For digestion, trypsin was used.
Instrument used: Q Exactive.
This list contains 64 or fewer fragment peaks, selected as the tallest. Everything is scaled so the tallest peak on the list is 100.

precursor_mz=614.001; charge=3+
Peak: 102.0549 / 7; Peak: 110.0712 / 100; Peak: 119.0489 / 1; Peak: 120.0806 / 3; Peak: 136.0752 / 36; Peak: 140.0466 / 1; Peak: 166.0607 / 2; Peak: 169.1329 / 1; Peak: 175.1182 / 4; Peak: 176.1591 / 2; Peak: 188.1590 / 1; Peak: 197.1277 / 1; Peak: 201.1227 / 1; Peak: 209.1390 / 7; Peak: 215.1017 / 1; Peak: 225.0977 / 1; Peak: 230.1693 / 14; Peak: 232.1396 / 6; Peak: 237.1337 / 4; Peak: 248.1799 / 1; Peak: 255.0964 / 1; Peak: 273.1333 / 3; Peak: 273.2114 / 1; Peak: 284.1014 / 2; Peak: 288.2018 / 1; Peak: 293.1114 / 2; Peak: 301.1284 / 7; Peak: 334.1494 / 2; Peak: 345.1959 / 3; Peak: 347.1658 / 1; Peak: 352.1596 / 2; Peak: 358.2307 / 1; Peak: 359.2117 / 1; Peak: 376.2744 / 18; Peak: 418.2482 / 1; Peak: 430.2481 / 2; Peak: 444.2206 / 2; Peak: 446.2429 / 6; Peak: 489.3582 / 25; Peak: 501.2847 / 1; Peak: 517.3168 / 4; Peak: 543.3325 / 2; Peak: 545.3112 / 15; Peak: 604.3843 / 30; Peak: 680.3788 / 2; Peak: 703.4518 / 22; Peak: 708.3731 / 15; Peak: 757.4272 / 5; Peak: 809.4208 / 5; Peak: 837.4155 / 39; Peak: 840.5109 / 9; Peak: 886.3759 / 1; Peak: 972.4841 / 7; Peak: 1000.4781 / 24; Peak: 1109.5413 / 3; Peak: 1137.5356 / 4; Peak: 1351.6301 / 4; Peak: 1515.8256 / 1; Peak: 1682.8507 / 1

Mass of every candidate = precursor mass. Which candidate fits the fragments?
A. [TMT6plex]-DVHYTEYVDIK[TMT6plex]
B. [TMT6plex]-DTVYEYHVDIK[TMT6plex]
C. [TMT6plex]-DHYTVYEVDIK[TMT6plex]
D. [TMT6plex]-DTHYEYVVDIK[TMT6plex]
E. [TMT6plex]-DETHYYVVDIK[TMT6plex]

Best fit: B
Number of matched b and y ions: 7 for A, 13 for B, 7 for C, 8 for D and 7 for E.

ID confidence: 99%
Fragment matches: Imm-E 102.05, Imm-H 110.07, Imm-Y 136.08, int. TV 201.12, int. HV-CO 209.14, int. VD 215.10, whole tag 230.17, int. HV 237.13, int. YH-CO 273.13, int. YE 293.11, int. YH 301.13, b1 345.20, int. HVD 352.16, y1 376.27, a2 418.25, b2 446.24, y2 489.36, a3 517.32, b3 545.31, y3 604.38, a4 680.38, y4 703.45, b4 708.37, a5 809.42, b5 837.42, y5 840.51, a6 972.48, b6 1000.48, a7 1109.54, b7 1137.54, b9 1351.63